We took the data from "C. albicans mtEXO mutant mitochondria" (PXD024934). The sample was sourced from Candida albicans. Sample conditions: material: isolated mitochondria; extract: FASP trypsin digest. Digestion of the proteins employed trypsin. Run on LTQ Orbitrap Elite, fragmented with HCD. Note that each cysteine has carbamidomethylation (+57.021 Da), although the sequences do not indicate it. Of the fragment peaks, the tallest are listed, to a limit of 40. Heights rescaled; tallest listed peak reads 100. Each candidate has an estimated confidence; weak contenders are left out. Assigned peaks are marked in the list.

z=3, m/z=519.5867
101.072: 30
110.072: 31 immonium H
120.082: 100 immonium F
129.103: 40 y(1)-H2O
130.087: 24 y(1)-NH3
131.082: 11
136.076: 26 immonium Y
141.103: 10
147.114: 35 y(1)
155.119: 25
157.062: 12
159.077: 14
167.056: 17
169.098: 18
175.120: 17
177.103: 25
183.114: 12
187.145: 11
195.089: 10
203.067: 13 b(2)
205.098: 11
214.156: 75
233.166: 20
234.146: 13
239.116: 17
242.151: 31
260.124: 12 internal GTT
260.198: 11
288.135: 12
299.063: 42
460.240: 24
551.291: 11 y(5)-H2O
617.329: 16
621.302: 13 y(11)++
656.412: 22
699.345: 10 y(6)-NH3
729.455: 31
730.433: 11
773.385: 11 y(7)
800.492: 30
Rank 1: SDIPAYHGFYGTTK
Conf.: 0.90
Bonds covered: 4 of 13; Protein: Probable circularly permuted 1,3-beta-glucanase PGA52 (PGA52, Q59L72); Location: 187-200; Taxon: Candida albicans; Observed mass: 1555.738 Da; Residues the ladder does not order: S1-D2, P4-H7, G8-T13